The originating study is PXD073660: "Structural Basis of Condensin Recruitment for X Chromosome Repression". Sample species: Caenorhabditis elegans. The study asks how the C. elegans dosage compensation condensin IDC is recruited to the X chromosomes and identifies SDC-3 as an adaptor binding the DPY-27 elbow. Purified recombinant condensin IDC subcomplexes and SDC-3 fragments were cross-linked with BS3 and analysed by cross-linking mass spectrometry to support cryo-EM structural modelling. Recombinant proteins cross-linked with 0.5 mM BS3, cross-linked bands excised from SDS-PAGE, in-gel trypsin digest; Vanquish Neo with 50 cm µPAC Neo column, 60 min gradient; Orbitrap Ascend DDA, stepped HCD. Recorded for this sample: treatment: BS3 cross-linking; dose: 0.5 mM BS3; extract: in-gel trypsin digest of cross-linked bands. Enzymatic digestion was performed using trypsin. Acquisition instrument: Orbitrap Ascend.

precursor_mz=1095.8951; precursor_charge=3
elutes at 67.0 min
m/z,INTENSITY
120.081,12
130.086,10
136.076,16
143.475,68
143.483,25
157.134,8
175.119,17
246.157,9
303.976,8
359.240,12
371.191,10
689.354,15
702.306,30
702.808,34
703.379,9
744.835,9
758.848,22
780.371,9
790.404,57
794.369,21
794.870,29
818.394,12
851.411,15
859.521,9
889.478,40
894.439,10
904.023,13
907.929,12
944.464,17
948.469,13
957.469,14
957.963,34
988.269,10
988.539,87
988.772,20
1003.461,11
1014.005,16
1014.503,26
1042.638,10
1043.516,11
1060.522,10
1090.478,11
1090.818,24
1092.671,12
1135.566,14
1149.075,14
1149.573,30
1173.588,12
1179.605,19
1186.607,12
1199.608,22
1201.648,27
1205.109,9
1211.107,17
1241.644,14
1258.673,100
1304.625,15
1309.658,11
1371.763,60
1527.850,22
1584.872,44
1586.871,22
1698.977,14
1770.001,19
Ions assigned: 175.119 (y1 +R), 246.157 (y2 +A), 359.240 (y3 +I), 703.379 (y6 +TQD), 790.404 (y7 +S), 889.478 (y8 +V), 988.539 (y9 +V), 1201.648 (y11 +NV), 1258.673 (y12 +G), 1371.763 (y13 +L), 1527.850 (y15 +GV), 1584.872 (y16 +G), 702.808 (b13++), 794.870 (b15++ +IA), 851.411 (b16++ +L), 957.963 (b19++ +GGV), 1014.503 (b20++ +L), 1149.573 (b23++ +GNV), 1241.644 (y12-NH3), 371.191 (int. AADI), 120.081 (immonium F)
Proposed peptide: M(+15.99)KPGC(+57.02)EQ(-17.03)FAVAADIALGGVLGNVVVSTQDIAR
Estimated probability: 25%
Runners-up: MKP(+15.99)GC(+57.02)EQ(-17.03)FAVAADIALGGVLGNVVVSTQDIAR (5%); none of these (70%)
Localization is not certain.
Neutral mass: 3284.663 Da